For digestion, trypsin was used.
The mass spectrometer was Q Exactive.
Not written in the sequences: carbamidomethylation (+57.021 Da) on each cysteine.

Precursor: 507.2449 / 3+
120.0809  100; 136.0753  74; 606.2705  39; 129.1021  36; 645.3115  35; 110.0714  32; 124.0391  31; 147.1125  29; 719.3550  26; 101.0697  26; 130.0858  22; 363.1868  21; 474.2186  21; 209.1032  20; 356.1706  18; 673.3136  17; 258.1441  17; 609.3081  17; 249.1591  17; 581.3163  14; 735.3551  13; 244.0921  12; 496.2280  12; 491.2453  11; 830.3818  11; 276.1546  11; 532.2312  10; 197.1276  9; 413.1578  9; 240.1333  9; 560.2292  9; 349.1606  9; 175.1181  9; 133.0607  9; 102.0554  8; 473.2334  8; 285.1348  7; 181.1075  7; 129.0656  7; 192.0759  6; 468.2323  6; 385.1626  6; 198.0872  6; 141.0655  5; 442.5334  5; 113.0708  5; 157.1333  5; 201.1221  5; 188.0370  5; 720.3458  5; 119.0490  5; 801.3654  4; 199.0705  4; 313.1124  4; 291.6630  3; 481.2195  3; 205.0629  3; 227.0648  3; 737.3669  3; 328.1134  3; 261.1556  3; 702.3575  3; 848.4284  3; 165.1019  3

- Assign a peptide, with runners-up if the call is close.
  - GM[Oxidation]AHFLQIDQSEK 99%

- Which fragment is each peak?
  y1 147.11
y2 276.15
y3 363.19
y4 491.25
y5 606.27
y6 719.36
b2 205.06
b4 413.16
b5 560.23
b6 673.31
b7 801.37
y1-H2O 129.10
y1-NH3 130.09
y2-H2O 258.14
y4-H2O 473.23
y4-NH3 474.22
y7-NH3 830.38
b2-CH4SO 141.07
b4-CH4SO 349.16
b5-CH4SO 496.23
b6-CH4SO 609.31
b7-CH4SO 737.37
a4 385.16
a5 532.23
a6 645.31
int. AH-CO 181.11
int. AH 209.10
int. DQ 244.09
int. HF 285.13
int. AHF 356.17
imm. Q 101.07
imm. E 102.06
imm. H 110.07
imm. F 120.08

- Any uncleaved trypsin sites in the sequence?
  The peptide contains none.